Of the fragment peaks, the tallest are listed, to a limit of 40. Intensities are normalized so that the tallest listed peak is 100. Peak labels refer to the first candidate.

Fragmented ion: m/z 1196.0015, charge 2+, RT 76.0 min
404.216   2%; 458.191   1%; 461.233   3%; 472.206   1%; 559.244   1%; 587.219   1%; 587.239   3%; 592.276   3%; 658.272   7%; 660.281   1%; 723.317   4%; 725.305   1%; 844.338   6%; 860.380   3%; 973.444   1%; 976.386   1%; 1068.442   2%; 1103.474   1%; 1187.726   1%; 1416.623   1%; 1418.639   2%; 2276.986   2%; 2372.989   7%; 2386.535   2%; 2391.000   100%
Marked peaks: 404.22 = y3+, 458.19 = b5+, 461.23 = y4+, 587.24 = b6+, 592.28 = y5+, 658.27 = b7+, 723.32 = y6+, 844.34 = b8+, 860.38 = y7+, 973.44 = y8+, 1416.62 = y12+, 2391.00 = p+
Peptide candidates:
1) DAAEAEAWMGEQELHMMGQEK: 0.99
Theoretical neutral mass: 2389.9977 Da
Precursor mass error: -3.9 ppm
Share of listed intensity explained: 85%
Cleavages seen: 11 of 20
Species: Homo sapiens
Neutral mass: 2389.988 Da
Residues the ladder does not order: D1-A5, G10-E13, Q19-K21

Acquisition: The sample was sourced from Homo sapiens. Sample conditions: material: cerebral cortex; clinical group: Alzheimer disease; extract: sarkosyl-insoluble fraction. Cleaved with trypsin. The experiment used timsTOF Pro as its mass spectrometer.